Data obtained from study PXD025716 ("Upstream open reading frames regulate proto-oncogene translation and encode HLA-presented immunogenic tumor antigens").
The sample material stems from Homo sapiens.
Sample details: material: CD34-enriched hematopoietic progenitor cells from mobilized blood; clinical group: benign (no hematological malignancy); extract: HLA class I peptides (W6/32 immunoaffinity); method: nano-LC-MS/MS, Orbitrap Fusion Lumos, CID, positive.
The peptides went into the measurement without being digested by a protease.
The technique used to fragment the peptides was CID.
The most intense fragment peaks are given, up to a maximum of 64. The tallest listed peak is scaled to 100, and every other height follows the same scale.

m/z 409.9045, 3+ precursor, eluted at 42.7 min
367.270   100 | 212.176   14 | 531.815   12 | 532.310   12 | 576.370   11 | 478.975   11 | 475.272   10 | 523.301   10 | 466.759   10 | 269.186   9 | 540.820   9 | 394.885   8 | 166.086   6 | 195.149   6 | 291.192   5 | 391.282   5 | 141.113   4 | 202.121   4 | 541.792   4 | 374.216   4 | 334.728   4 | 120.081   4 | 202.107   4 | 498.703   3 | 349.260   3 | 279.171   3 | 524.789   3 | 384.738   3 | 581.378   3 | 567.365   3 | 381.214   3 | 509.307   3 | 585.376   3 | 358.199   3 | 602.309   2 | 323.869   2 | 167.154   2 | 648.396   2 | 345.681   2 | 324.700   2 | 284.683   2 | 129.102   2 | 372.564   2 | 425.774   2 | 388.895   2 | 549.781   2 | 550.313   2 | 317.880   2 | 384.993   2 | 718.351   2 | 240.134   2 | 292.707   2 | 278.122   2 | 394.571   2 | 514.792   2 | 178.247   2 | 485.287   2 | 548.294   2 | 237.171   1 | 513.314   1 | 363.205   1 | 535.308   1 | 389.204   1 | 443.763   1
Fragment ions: y(1) +F 166.086, y(2) +L 279.171, y(4) +WH 602.309, y(5) 2+ +L 358.199, b(4) 513.314, b(7) 2+ +LWH 475.272, b(8) 2+ +L 531.815, y(8)-NH3 2+ 541.792, b(2)-NH3 240.134, b(2)-H2O 2+ 120.081, b(7)-NH3 2+ 466.759, b(8)-NH3 2+ 523.301
Sequences that fit:
- KQQKLWHLF, near certain
Formula: C60H90N16O12; Error: -0.6 ppm; Explained intensity: 19%; Backbone bonds with an ion: 4 of 8; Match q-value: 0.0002; Source protein: HUWE1-associated protein modifying stress responses 1 (HAPSTR1, Q14CZ0); Protein positions: 55-63; Residues the ladder does not order: K1-K4, W6-H7